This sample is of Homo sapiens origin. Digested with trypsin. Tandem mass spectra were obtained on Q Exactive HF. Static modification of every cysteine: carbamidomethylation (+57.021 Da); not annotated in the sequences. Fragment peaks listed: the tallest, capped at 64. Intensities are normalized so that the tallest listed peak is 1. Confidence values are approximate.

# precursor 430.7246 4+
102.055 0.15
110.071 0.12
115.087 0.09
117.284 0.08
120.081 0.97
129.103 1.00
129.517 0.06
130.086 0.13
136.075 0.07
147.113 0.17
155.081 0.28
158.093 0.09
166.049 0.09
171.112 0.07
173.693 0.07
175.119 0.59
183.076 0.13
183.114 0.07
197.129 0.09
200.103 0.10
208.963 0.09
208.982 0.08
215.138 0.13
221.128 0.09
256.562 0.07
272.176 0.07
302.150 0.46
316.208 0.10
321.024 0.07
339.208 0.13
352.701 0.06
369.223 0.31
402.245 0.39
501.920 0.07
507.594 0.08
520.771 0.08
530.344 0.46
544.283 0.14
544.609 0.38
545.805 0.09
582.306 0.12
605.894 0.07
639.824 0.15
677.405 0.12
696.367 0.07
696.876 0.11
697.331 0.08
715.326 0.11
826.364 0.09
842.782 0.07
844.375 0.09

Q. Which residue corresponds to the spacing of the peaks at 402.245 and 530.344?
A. The gap comes to 128.099. The residue that fits is lysine (K), residue mass 128.095.

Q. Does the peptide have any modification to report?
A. Negative.

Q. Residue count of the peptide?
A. The peptide is 14 residues long.

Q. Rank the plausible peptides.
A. AQEIDRSNEFKNLR
Confidence in the match: 99%

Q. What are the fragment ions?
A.
* 102.055 = E immonium
* 120.081 = F immonium
* 158.093 = y1-NH3
* 175.119 = y1
* 183.076 = b2-NH3
* 200.103 = b2
* 339.208 = y5++
* 402.245 = y3
* 507.594 = y12+++
* 530.344 = y4
* 582.306 = y9++
* 639.824 = y10++
* 677.405 = y5
* 696.367 = y11++